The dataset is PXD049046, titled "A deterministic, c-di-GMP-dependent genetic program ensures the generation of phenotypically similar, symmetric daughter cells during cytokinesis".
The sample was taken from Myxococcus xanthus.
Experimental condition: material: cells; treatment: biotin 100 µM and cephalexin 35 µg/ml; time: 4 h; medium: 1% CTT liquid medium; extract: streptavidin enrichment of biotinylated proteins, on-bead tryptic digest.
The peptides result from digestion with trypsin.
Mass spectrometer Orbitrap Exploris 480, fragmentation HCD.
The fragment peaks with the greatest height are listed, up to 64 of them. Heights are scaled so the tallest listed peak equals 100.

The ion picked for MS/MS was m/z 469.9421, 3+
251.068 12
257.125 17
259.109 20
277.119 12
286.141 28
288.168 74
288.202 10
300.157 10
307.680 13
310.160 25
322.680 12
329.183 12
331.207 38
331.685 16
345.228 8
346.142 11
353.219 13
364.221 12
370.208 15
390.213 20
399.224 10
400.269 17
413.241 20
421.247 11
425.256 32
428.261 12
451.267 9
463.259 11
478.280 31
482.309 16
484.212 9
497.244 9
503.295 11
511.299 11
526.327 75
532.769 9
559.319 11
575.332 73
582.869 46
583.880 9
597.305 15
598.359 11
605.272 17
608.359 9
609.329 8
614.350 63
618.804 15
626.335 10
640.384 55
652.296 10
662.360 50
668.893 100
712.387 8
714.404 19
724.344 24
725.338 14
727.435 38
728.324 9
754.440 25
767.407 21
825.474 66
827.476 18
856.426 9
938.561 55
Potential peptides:
1. AGDLILAK[Biotin]RPK - 80%
2. AGDLILAKRPK[Biotin] - 5%
Fragment ions for the first candidate: {"400.269": "y3", "754.440": "y4", "825.474": "y5", "413.241": "y5++", "938.561": "y6", "526.327": "y7++", "582.869": "y8++", "640.384": "y9++", "668.893": "y10++", "286.141": "GDL internal", "399.224": "GDLI internal"}